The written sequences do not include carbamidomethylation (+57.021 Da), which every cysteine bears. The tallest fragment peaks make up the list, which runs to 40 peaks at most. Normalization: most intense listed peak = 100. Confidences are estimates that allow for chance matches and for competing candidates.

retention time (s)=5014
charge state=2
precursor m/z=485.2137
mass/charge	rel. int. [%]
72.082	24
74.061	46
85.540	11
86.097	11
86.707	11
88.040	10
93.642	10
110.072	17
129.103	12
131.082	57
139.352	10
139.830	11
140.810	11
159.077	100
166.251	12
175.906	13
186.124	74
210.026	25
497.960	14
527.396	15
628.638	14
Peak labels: none
Assignment: no peptide assigned
Measured neutral mass: 968.413 Da

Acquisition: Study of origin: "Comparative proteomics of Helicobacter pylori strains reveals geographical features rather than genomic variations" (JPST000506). Sample conditions: organism: Helicobacter pylori. Digested with trypsin.